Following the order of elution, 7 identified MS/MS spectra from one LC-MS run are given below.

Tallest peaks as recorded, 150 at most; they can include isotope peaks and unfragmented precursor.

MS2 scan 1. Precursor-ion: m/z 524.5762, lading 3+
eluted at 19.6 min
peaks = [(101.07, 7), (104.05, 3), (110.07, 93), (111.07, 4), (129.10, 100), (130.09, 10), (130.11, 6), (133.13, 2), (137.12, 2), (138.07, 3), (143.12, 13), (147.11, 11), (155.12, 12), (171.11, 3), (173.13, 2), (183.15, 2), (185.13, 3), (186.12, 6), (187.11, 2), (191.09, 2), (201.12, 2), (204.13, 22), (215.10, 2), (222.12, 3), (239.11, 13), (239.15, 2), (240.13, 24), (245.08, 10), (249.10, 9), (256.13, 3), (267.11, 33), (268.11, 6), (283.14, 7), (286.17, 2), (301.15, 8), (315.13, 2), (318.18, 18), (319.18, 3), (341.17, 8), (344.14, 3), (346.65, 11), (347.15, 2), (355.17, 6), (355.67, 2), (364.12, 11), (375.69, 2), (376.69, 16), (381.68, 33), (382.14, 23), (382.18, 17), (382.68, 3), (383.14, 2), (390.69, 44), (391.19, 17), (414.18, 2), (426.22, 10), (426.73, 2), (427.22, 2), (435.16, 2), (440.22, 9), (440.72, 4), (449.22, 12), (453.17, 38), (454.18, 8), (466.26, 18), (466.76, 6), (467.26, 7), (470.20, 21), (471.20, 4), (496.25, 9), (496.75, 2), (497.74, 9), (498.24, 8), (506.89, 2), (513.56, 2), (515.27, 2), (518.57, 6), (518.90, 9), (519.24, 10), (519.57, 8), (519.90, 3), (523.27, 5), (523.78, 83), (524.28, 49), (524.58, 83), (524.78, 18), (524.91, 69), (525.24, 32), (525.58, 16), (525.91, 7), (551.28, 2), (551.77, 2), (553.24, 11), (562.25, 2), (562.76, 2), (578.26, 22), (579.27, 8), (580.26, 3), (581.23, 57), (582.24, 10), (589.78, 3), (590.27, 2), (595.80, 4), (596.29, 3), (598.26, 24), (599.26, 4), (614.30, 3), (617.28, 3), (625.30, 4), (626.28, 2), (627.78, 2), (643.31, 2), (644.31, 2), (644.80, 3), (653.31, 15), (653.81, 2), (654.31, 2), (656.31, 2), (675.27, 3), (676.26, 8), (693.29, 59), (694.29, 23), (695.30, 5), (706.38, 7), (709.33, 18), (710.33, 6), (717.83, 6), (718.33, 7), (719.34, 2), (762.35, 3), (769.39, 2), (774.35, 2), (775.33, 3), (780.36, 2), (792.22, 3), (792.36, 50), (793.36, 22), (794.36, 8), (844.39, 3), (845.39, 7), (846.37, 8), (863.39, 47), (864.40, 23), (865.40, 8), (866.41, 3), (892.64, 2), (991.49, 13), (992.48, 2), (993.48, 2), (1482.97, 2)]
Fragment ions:
147.11: y1+
204.13: y2+
318.18: y3+
449.22: y4+
578.26: y5+
693.29: y6+
792.36: y7+
863.39: y8+
991.49: y9+
496.25: y9++
595.80: y11++
653.31: y12++
717.83: y13++
267.11: b2+
382.14: b3+
453.17: b4+
581.23: b5+
709.33: b6+
355.17: b6++
780.36: b7+
390.69: b7++
440.22: b8++
497.74: b9++
627.78: b11++
129.10: y1-H2O+
130.09: y1-NH3+
186.12: y2-H2O+
187.11: y2-NH3+
301.15: y3-NH3+
675.27: y6-H2O+
676.26: y6-NH3+
774.35: y7-H2O+
775.33: y7-NH3+
845.39: y8-H2O+
846.37: y8-NH3+
551.77: y10-NH3++
644.80: y12-NH3++
249.10: b2-H2O+
364.12: b3-H2O+
435.16: b4-H2O+
346.65: b6-NH3++
381.68: b7-H2O++
239.11: a2+
553.24: a5+
518.57: precursor-H2O+++
518.90: precursor-NH3+++
524.58: precursor+++
143.12: internal-AV-CO
171.11: internal-AV
215.10: internal-VD
245.08: internal-ED
315.13: internal-DAQ
344.14: internal-VDE
101.07: Imm-Q
104.05: Imm-M
110.07: Imm-H
111.07: Imm-H M+1
130.11: y1-H2O+ M+1
268.11: b2+ M+1
319.18: y3+ M+1
347.15: b6-NH3++ M+1
355.67: b6++ M+1
382.18: b7-H2O++ M+1
382.68: b7-H2O++ M+2
383.14: b3+ M+1
391.19: b7++ M+1
440.72: b8++ M+1
454.18: b4+ M+1
496.75: y9++ M+1
498.24: b9++ M+1
519.24: precursor-NH3+++ M+1
519.57: precursor-NH3+++ M+2
519.90: precursor-NH3+++ M+3
524.91: precursor+++ M+1
525.24: precursor+++ M+2
525.58: precursor+++ M+3
579.27: y5+ M+1
582.24: b5+ M+1
596.29: y11++ M+1
653.81: y12++ M+1
654.31: y12++ M+2
694.29: y6+ M+1
695.30: y6+ M+2
710.33: b6+ M+1
718.33: y13++ M+1
793.36: y7+ M+1
794.36: y7+ M+2
864.40: y8+ M+1
865.40: y8+ M+2
866.41: y8+ M+3
Candidate sequences:
1. HEDAQKAVDEMNGK	almost certain

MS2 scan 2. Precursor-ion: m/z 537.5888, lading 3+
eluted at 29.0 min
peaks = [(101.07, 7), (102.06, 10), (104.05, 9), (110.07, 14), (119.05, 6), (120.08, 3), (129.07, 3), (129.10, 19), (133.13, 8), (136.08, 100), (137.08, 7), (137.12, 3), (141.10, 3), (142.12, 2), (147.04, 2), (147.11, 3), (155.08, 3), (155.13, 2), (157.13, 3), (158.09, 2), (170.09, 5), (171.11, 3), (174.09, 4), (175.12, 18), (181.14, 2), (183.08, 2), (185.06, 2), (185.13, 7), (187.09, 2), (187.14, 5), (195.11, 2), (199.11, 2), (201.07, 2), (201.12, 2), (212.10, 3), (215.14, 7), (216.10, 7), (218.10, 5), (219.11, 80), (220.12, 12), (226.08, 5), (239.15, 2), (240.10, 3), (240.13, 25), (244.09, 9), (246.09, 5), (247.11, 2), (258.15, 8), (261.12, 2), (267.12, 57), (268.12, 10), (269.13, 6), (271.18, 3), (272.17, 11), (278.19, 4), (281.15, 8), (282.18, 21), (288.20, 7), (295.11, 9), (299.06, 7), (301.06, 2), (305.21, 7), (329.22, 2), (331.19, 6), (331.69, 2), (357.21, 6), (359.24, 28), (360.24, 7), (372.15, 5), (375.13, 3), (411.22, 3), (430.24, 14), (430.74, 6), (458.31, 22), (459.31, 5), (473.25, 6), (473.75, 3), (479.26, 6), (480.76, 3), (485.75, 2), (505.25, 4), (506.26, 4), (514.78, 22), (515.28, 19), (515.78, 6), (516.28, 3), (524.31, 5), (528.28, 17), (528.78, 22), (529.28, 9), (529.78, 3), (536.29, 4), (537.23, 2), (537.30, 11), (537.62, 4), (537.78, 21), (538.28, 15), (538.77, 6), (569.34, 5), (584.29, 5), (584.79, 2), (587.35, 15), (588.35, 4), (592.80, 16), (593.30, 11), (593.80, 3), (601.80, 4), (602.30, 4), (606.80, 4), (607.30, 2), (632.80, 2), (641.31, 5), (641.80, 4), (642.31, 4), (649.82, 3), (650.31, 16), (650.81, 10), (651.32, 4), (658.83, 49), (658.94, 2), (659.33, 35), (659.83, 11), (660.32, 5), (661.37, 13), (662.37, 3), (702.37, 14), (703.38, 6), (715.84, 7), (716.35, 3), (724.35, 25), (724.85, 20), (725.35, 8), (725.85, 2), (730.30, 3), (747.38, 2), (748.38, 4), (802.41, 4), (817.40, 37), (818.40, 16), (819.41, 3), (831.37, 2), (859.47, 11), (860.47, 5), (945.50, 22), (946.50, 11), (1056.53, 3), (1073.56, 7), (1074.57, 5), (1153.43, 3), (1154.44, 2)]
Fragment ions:
175.12: y1+
288.20: y2+
359.24: y3+
458.31: y4+
587.35: y5+
702.37: y6+
817.40: y7+
945.50: y8+
473.25: y8++
1073.56: y9+
601.80: y10++
658.83: y11++
724.35: y12++
295.11: b2+
158.09: y1-NH3+
271.18: y2-NH3+
569.34: y5-H2O+
1056.53: y9-NH3+
528.28: y9-H2O++
528.78: y9-NH3++
592.80: y10-H2O++
649.82: y11-H2O++
650.31: y11-NH3++
715.84: y12-NH3++
267.12: a2+
157.13: internal-AI-CO
171.11: internal-VA
185.13: internal-AI
216.10: internal-NE-CO
218.10: internal-MN-CO
226.08: internal-NE-H2O
244.09: internal-NE
246.09: internal-MN
372.15: internal-NEQ
375.13: internal-MNE
101.07: Imm-Q
102.06: Imm-E
104.05: Imm-M
136.08: Imm-Y
137.08: Imm-Y M+1
268.12: a2+ M+1
360.24: y3+ M+1
459.31: y4+ M+1
473.75: y8++ M+1
529.28: y9-NH3++ M+1
529.78: y9-NH3++ M+2
588.35: y5+ M+1
593.30: y10-H2O++ M+1
593.80: y10-H2O++ M+2
602.30: y10++ M+1
650.81: y11-NH3++ M+1
659.33: y11++ M+1
659.83: y11++ M+2
703.38: y6+ M+1
724.85: y12++ M+1
725.35: y12++ M+2
725.85: y12++ M+3
818.40: y7+ M+1
819.41: y7+ M+2
946.50: y8+ M+1
1074.57: y9+ M+1
Candidate sequences:
1. YMNEQKDDEVAIR	almost certain

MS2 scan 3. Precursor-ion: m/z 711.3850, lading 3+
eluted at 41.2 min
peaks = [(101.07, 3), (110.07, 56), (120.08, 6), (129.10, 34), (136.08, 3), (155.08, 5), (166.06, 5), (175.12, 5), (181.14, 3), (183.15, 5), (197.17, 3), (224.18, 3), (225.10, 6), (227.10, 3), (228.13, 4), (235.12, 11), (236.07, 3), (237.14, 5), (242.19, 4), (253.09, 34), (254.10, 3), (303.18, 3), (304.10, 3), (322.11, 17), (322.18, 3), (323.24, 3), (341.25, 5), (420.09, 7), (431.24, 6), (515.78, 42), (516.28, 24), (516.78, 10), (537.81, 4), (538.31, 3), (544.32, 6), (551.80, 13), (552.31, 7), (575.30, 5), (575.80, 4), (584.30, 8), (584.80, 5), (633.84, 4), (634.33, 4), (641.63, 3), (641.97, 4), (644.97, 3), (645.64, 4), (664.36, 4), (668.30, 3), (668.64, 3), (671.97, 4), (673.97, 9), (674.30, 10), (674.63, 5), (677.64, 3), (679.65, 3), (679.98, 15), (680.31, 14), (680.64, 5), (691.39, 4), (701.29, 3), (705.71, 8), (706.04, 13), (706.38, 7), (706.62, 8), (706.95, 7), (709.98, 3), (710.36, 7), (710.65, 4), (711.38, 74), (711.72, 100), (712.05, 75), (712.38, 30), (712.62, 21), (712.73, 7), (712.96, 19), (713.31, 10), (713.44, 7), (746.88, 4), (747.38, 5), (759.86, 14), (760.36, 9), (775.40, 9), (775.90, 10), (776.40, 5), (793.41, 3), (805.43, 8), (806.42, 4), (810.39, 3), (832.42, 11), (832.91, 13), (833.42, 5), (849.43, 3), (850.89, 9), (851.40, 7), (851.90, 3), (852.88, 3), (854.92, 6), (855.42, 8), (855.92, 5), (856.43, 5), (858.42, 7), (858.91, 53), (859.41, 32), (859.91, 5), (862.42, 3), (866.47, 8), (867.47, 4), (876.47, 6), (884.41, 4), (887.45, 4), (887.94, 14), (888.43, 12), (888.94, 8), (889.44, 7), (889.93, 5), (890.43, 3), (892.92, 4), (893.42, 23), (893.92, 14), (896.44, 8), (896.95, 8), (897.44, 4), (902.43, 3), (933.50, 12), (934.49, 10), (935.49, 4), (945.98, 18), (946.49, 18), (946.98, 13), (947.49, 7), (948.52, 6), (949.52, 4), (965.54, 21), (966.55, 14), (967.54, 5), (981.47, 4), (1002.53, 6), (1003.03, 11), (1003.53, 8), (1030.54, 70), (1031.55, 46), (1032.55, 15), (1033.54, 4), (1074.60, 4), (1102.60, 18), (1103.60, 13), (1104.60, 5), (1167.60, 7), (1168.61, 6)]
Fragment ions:
175.12: y1+
303.18: y2+
431.24: y3+
544.32: y4+
691.39: y5+
805.43: y6+
876.47: y7+
933.50: y8+
1030.54: y9+
515.78: y9++
1167.60: y10+
584.30: y10++
633.84: y11++
746.88: y13++
775.40: y14++
832.42: y15++
896.44: y16++
945.98: y17++
1002.53: y18++
242.19: b2+
341.25: b3+
866.47: b8+
965.54: b9+
1102.60: b10+
551.80: b10++
664.36: b13++
887.45: y16-H2O++
887.94: y16-NH3++
224.18: b2-H2O+
323.24: b3-H2O+
948.52: b9-NH3+
1074.60: a10+
705.71: precursor-NH3+++
711.38: precursor+++
155.08: internal-GP
227.10: internal-PE
228.13: internal-VQ
235.12: internal-HP
237.14: internal-VH
101.07: Imm-Q
110.07: Imm-H
120.08: Imm-F
516.28: y9++ M+1
516.78: y9++ M+2
552.31: b10++ M+1
584.80: y10++ M+1
634.33: y11++ M+1
706.04: precursor-NH3+++ M+1
706.38: precursor-NH3+++ M+2
711.72: precursor+++ M+1
712.05: precursor+++ M+2
712.38: precursor+++ M+3
747.38: y13++ M+1
775.90: y14++ M+1
832.91: y15++ M+1
867.47: b8+ M+1
888.43: y16-NH3++ M+1
888.94: y16-NH3++ M+2
889.44: y16-NH3++ M+3
896.95: y16++ M+1
946.49: y17++ M+1
946.98: y17++ M+2
947.49: y17++ M+3
949.52: b9-NH3+ M+1
966.55: b9+ M+1
967.54: b9+ M+2
1003.03: y18++ M+1
1003.53: y18++ M+2
1031.55: y9+ M+1
1032.55: y9+ M+2
1103.60: b10+ M+1
1104.60: b10+ M+2
1168.61: y10+ M+1
Candidate sequences:
1. KLVQNGPEVHPGANFIQQR	almost certain

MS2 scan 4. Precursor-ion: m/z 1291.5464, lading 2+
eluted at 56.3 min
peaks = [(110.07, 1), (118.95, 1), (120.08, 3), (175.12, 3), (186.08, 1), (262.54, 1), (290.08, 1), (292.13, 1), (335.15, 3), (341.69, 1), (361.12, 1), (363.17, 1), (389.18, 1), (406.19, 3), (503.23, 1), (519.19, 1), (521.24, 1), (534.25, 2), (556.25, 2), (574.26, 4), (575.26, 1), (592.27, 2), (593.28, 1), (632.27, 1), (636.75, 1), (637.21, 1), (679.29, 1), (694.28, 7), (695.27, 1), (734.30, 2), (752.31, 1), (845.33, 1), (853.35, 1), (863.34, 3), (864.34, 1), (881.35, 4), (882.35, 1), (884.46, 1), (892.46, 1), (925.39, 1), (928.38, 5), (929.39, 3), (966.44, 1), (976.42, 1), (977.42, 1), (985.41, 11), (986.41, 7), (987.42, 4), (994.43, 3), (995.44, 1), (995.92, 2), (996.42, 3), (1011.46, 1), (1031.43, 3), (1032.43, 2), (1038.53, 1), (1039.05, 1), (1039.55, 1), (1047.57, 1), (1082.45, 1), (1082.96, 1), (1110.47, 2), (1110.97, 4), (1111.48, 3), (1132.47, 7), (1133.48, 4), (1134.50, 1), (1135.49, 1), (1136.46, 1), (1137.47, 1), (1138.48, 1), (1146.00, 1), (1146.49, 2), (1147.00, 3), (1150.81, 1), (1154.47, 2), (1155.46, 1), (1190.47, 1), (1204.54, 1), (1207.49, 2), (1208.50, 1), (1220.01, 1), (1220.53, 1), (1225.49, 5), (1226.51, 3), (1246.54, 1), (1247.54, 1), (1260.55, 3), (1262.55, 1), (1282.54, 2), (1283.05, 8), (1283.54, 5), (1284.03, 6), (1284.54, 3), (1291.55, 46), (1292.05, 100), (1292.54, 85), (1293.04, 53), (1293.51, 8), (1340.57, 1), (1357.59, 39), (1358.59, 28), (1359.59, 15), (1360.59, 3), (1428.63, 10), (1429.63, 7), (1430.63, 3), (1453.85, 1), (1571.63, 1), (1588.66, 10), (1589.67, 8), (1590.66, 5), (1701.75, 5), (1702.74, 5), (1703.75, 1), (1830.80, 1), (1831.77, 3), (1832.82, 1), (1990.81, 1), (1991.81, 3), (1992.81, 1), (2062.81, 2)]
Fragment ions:
175.12: y1+
335.15: y2+
406.19: y3+
534.25: y4+
694.28: y5+
928.38: y7+
985.41: y8+
1132.47: y9+
1260.55: y11+
1357.59: y12+
1428.63: y13+
1588.66: y14+
1701.75: y15+
1830.80: y16+
1990.81: y17+
995.92: y17++
1031.43: y18++
1110.47: y20++
1146.00: y21++
292.13: b3+
363.17: b4+
521.24: b6+
592.27: b7+
752.31: b8+
881.35: b9+
994.43: b10+
1154.47: b11+
1225.49: b12+
1340.57: y12-NH3+
1571.63: y14-NH3+
503.23: b6-H2O+
574.26: b7-H2O+
734.30: b8-H2O+
863.34: b9-H2O+
976.42: b10-H2O+
1136.46: b11-H2O+
1207.49: b12-H2O+
853.35: a9+
966.44: a10+
1282.54: precursor-H2O++
1283.05: precursor-NH3++
1291.55: precursor++
290.08: internal-C[Carbamidomethyl]E
361.12: internal-AC[Carbamidomethyl]E
110.07: Imm-H
120.08: Imm-F
575.26: b7-H2O+ M+1
593.28: b7+ M+1
864.34: b9-H2O+ M+1
929.39: y7+ M+1
977.42: b10-H2O+ M+1
986.41: y8+ M+1
987.42: y8+ M+2
995.44: b10+ M+1
996.42: y17++ M+1
1110.97: y20++ M+1
1111.48: y20++ M+2
1133.48: y9+ M+1
1137.47: b11-H2O+ M+1
1138.48: b11-H2O+ M+2
1208.50: b12-H2O+ M+1
1226.51: b12+ M+1
1283.54: precursor-NH3++ M+1
1284.03: precursor-NH3++ M+2
1284.54: precursor-NH3++ M+3
1292.05: precursor++ M+1
1292.54: precursor++ M+2
1293.04: precursor++ M+3
1358.59: y12+ M+1
1359.59: y12+ M+2
1360.59: y12+ M+3
1429.63: y13+ M+1
1430.63: y13+ M+2
1589.67: y14+ M+1
Candidate sequences:
1. SGFAGTAC[Carbamidomethyl]ELC[Carbamidomethyl]APGAFGPHC[Carbamidomethyl]QAC[Carbamidomethyl]R	almost certain

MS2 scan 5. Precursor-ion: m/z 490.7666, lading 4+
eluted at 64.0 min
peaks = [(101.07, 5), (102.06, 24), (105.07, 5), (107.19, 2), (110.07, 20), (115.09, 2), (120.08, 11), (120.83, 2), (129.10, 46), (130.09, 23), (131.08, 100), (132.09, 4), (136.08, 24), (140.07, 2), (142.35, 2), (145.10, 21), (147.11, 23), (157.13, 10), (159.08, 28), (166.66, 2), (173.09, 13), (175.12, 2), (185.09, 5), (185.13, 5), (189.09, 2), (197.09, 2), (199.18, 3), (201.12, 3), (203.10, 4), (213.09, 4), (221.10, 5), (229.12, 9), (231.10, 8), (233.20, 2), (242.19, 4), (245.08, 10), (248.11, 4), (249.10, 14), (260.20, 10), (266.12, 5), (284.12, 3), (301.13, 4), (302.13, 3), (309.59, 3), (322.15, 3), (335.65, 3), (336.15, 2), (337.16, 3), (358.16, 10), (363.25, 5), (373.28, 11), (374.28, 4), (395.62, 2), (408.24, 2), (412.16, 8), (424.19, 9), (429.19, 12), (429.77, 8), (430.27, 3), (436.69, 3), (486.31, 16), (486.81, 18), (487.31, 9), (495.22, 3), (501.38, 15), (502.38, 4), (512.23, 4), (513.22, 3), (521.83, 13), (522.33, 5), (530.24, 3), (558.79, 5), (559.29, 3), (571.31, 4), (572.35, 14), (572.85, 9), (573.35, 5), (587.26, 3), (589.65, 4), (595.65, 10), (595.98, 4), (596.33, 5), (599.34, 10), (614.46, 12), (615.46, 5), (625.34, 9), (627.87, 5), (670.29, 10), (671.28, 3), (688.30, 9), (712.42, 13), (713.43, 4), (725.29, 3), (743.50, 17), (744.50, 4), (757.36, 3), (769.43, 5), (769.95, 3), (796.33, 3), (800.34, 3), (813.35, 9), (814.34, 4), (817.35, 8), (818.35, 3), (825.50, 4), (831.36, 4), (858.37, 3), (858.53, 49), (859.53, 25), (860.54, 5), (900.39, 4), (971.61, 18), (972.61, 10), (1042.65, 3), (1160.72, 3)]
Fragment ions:
147.11: y1+
260.20: y2+
373.28: y3+
501.38: y4+
614.46: y5+
743.50: y6+
858.53: y7+
429.77: y7++
971.61: y8+
486.31: y8++
1042.65: y9+
521.83: y9++
572.35: y10++
159.08: b2+
424.19: b4+
587.26: b5+
688.30: b6+
817.35: b7+
495.22: b9++
129.10: y1-H2O+
130.09: y1-NH3+
242.19: y2-H2O+
363.25: y6-H2O++
627.87: y11-H2O++
670.29: b6-H2O+
671.28: b6-NH3+
335.65: b6-H2O++
900.39: b8-H2O+
131.08: a2+
145.10: internal-TA-CO
157.13: internal-AL-CO
173.09: internal-TA
185.13: internal-AL
201.12: internal-LD-CO
203.10: internal-TE-CO
213.09: internal-TE-H2O
229.12: internal-LD
231.10: internal-TE
245.08: internal-DE
266.12: internal-QH
301.13: internal-HY
337.16: internal-AQH
358.16: internal-LDE
429.19: internal-QHY
101.07: Imm-Q
102.06: Imm-E
110.07: Imm-H
136.08: Imm-Y
132.09: a2+ M+1
336.15: b6-H2O++ M+1
374.28: y3+ M+1
430.27: y7++ M+1
486.81: y8++ M+1
487.31: y8++ M+2
502.38: y4+ M+1
522.33: y9++ M+1
572.85: y10++ M+1
573.35: y10++ M+2
615.46: y5+ M+1
744.50: y6+ M+1
818.35: b7+ M+1
859.53: y7+ M+1
860.54: y7+ M+2
972.61: y8+ M+1
Candidate sequences:
1. SAQHYTETALDEIKLLK	almost certain

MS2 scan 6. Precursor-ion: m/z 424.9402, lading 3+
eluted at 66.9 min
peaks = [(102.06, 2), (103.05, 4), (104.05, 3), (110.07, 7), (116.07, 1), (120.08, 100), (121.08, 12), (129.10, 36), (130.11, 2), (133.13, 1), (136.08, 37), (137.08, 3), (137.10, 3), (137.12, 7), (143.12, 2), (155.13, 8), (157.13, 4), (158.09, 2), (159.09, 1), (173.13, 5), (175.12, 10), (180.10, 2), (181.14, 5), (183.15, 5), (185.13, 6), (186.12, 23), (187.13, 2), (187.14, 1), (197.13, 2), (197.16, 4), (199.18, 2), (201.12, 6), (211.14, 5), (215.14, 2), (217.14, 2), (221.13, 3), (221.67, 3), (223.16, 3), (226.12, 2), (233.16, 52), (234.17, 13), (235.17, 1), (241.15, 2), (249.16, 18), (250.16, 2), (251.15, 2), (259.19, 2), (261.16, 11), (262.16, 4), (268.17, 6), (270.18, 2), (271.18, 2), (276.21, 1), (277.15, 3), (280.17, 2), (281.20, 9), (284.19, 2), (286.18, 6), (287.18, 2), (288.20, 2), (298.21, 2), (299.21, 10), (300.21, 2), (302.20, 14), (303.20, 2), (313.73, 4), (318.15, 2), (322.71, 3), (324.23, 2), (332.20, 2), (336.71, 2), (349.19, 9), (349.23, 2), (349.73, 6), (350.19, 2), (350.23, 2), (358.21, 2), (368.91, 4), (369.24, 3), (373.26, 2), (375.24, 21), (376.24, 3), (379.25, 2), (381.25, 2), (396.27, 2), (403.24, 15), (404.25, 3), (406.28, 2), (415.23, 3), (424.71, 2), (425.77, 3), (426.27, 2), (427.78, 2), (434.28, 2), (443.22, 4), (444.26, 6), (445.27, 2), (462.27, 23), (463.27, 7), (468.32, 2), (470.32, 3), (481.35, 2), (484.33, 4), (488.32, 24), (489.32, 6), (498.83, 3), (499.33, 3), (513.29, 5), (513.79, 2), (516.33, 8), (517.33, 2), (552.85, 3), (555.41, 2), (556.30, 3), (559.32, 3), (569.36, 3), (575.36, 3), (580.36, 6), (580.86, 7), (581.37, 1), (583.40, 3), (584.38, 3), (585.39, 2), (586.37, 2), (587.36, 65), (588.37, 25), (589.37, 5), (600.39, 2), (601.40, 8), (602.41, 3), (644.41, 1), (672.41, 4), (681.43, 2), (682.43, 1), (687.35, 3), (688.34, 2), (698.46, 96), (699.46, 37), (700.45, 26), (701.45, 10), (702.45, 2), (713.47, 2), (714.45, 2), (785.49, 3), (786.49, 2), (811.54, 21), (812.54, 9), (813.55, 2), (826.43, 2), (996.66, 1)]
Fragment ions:
175.12: y1+
288.20: y2+
375.24: y3+
488.32: y4+
601.40: y5+
698.46: y6+
349.73: y6++
811.54: y7+
406.28: y7++
470.32: y8++
996.66: y9+
498.83: y9++
580.36: y10++
277.15: b2+
462.27: b4+
575.36: b5+
672.41: b6+
336.71: b6++
785.49: b7+
158.09: y1-NH3+
271.18: y2-NH3+
358.21: y3-NH3+
584.38: y5-NH3+
681.43: y6-NH3+
444.26: b4-H2O+
249.16: a2+
434.28: a4+
644.41: a6+
299.21: internal-GKL
324.23: internal-LPL
349.19: internal-YGK
136.08: Imm-Y
137.08: Imm-Y M+1
250.16: a2+ M+1
300.21: internal-GKL M+1
350.19: internal-YGK M+1
350.23: y6++ M+1
376.24: y3+ M+1
445.27: b4-H2O+ M+1
463.27: b4+ M+1
489.32: y4+ M+1
499.33: y9++ M+1
580.86: y10++ M+1
581.37: y10++ M+2
602.41: y5+ M+1
682.43: y6-NH3+ M+1
699.46: y6+ M+1
786.49: b7+ M+1
812.54: y7+ M+1
813.55: y7+ M+2
Candidate sequences:
1. IYGKLPLISLR	almost certain

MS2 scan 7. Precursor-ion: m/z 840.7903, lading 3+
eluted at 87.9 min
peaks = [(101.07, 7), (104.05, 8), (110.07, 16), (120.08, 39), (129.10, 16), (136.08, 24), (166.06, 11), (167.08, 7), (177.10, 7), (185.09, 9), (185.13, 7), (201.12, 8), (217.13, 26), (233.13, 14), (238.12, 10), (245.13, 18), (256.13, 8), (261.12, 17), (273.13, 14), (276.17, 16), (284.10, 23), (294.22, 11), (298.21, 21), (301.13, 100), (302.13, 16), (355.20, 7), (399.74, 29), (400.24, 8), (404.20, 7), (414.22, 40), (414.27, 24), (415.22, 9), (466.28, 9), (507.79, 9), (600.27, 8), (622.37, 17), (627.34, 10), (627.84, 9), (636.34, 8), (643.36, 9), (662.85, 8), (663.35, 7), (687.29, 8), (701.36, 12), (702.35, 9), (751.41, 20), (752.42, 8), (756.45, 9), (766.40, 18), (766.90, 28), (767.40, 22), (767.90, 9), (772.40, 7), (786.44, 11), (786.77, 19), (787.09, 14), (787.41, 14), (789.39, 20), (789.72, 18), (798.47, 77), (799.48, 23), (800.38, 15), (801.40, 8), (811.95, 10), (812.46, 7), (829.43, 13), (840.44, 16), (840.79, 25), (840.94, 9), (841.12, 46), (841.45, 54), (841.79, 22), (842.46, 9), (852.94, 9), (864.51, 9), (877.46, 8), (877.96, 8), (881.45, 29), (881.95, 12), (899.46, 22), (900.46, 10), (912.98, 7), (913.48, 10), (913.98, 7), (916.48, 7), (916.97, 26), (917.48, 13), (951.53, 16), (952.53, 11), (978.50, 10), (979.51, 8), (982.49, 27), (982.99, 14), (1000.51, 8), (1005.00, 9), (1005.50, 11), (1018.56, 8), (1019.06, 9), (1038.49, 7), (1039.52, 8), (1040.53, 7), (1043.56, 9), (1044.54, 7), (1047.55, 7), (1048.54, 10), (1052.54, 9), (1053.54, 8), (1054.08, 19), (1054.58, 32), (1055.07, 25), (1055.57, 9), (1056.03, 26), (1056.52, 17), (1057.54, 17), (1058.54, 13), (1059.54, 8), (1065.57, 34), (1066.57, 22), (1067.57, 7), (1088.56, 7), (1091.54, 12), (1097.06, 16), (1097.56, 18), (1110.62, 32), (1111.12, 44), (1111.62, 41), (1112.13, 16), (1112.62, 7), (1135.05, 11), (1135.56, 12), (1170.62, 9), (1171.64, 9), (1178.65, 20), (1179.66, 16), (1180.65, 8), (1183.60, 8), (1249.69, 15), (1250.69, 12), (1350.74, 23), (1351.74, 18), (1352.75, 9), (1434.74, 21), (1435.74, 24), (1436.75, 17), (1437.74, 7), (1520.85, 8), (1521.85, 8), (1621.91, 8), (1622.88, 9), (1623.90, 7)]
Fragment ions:
466.28: y3+
622.37: y5+
751.41: y6+
864.51: y7+
951.53: y8+
1065.57: y9+
1178.65: y10+
1249.69: y11+
1350.74: y12+
1520.85: y14+
1621.91: y15+
1018.56: y19++
1054.08: y20++
1110.62: y21++
786.44: y22+++
301.13: b2+
414.22: b3+
600.27: b5+
899.46: b8+
1000.51: b9+
1170.62: b11+
636.34: b12++
978.50: b19++
129.10: y1-H2O+
1047.55: y9-H2O+
1048.54: y9-NH3+
881.45: b8-H2O+
1039.52: b10-H2O+
627.34: b12-H2O++
662.85: b13-H2O++
273.13: a2+
840.79: precursor+++
415.22: internal-DSLV
110.07: Imm-H
136.08: Imm-Y
302.13: b2+ M+1
627.84: b12-H2O++ M+1
663.35: b13-H2O++ M+1
752.42: y6+ M+1
786.77: y22+++ M+1
841.12: precursor+++ M+1
841.45: precursor+++ M+2
841.79: precursor+++ M+3
900.46: b8+ M+1
952.53: y8+ M+1
1019.06: y19++ M+1
1040.53: b10-H2O+ M+1
1054.58: y20++ M+1
1055.07: y20++ M+2
1055.57: y20++ M+3
1066.57: y9+ M+1
1067.57: y9+ M+2
1111.12: y21++ M+1
1111.62: y21++ M+2
1112.13: y21++ M+3
1179.66: y10+ M+1
1250.69: y11+ M+1
1351.74: y12+ M+1
1352.75: y12+ M+2
1521.85: y14+ M+1
Candidate sequences:
1. YHLADSLVTGITALNSIEGVYRK	almost certain

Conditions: The biological material was derived from Homo sapiens. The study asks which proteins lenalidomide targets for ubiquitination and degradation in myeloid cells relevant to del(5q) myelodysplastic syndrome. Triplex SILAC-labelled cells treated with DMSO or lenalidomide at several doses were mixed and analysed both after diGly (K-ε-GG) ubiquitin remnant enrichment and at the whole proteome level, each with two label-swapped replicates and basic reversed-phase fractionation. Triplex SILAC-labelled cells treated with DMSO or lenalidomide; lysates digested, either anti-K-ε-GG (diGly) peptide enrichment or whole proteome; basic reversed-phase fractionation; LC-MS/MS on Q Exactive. The sample: extract: whole proteome; method: triplex SILAC (light/medium/heavy), basic reversed-phase fractionation, Q Exactive; silac mix: light DMSO, medium lenalidomide 1 uM, heavy lenalidomide 10 uM; fraction: 08. Proteins were digested with trypsin. Fragmentation type: HCD.